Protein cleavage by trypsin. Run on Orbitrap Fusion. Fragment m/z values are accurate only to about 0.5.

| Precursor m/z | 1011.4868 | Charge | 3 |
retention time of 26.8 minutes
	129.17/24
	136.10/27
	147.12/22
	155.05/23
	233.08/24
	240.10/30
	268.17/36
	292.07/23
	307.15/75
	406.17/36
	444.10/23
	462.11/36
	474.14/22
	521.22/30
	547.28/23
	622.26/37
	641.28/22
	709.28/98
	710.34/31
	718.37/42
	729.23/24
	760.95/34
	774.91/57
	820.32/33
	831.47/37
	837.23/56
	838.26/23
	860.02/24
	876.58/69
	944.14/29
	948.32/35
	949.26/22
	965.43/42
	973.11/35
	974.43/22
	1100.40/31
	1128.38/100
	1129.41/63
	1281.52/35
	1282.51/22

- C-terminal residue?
  Lysine, i.e. K.

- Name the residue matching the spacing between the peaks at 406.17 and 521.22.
  Gap: 115.05 | Match: aspartate (D) | Residue mass: 115.03

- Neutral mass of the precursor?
  Mass (neutral) 3031.439 Da, computed as (m/z − 1.00728) × 3.

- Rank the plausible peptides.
  MTNDLLQQHAEPGLLGSVYQQSTDVC[Carbamidomethyl]K [very strong]

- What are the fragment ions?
  immonium Y at 136.10 | y1 at 147.12 | b2 at 233.08 | y2 at 307.15 | y3 at 406.17 | b4-H2O at 444.10 | b4 at 462.11 | y4 at 521.22 | a5 at 547.28 | y5 at 622.26 | b11 2+ at 641.28 | y6 at 709.28 | y6 isotope at 710.34 | b13 2+ at 718.37 | b14 2+ at 774.91 | y22 3+ or y7-NH3 at 820.32 | b15 2+ at 831.47 | y7 at 837.23 | y7 isotope at 838.26 | b16 2+ at 860.02 | y16 2+ at 876.58 | b18-H2O 2+ at 944.14 | y8-NH3 at 948.32 | y8-NH3 isotope at 949.26 | y8 at 965.43 | y9 at 1128.38 | y9 isotope at 1129.41 | b11 at 1281.52 | b11 isotope at 1282.51